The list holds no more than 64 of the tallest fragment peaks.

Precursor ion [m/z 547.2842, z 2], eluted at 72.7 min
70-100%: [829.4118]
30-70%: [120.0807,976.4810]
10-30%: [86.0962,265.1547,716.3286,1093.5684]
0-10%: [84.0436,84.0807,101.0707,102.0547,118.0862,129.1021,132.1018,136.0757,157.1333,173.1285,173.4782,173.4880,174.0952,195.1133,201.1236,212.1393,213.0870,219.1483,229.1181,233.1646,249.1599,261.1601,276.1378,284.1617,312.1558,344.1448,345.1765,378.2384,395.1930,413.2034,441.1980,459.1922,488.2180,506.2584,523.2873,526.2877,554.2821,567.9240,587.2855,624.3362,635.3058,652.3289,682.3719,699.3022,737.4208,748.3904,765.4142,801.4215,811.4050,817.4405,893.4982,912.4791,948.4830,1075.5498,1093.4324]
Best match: KM[Oxidation]PDVELFV, probability 99%
Modifications: oxidation on M2; Molecular formula: C50H80N10O15S; Monoisotopic mass: 1092.5525 Da; Mass error: +1.2 ppm; Bonds covered: 6 of 8; Taxon: Homo sapiens; Precursor neutral mass: 1092.554 Da; Stretches of unproven order: K1-M2, P3-D4
Identified fragments:
- b(7), 829.4118
- Imm-F, 120.0807
- b(8), 976.4810
- b(6), 716.3286
- Imm-L/I, 86.0962
- y(2), 265.1547
- b(7)-CH4SO, 765.4142
- y(1), 118.0862
- internal PDVE, 441.1980
- b(5), 587.2855
- internal PDV, 312.1558
- a(8), 948.4830
- internal PD, 213.0870
- internal PDVEL, 554.2821
- b(2), 276.1378
- Imm-K-NH3, 84.0807
- internal LF-CO, 233.1646
- Imm-E, 102.0547
- b(2)-CH4SO, 212.1393
- Imm-E-H2O, 84.0436
- b(6)-CH4SO, 652.3289
- internal LF, 261.1601
- y(3), 378.2384
- internal VE-CO, 201.1236
- internal VE, 229.1181
- b(6)-NH3, 699.3022
- b(4), 488.2180
- a(7), 801.4215
- b(8)-CH4SO, 912.4791
- internal M[Oxidation]PDV, 459.1922
- b(7)-H2O, 811.4050
- b(5)-CH4SO, 523.2873
- internal DVE, 344.1448

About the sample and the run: Taxonomy: Homo sapiens. Sample details: run type: fraction series; strain: SK-N-MC expressing HLA-A*02:01; material: cells; health: Ewing sarcoma; treatment: untreated; extract: HLA class I peptides (bb7.2 immunoprecipitation); fraction: 4. The peptides under study were measured in the absence of a protease digestion step. Spectra from Orbitrap Fusion.